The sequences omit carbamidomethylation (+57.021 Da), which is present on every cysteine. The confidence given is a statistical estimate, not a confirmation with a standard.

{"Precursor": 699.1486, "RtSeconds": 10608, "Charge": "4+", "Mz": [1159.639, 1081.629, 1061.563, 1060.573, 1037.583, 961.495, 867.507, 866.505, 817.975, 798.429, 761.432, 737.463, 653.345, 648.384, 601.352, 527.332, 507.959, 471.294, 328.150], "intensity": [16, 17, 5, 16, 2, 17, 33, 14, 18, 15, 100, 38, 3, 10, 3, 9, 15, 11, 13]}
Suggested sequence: SKLAAPTEYVVLPETISKEPLGPVVR
Assignment confidence: 90%
Modifications: none | Molecular formula: C128H213N31O38 | Precursor error: -1.2 ppm | Explained intensity: 96% | Cleavages seen: 11 of 25 | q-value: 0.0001 | Protein match: Amino-acid ABC transporter-binding protein YhdW (yhdW, Q88NB5) | Protein positions: 208-233 | Order taken from the database: S1-A5, P6-E8, P13-E14, T15-I16, S17-K18, P20-L21, G22-R26
Fragment ions: 527.33 y(5); 737.46 y(7); 866.51 y(8); 1081.63 y(10); 648.38 y(12)²⁺; 761.43 y(14)²⁺; 507.96 y(14)³⁺; 817.98 y(15)²⁺; 867.51 y(16)²⁺; 471.29 b(5); 798.43 b(8); 961.50 b(9); 1060.57 b(10); 1159.64 b(11); 328.15 internal-PTE

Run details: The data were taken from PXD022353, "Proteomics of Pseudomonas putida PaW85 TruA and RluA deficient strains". Sample origin: Pseudomonas putida KT2440. The proteins were cleaved with trypsin. Source instrument: LTQ Orbitrap XL.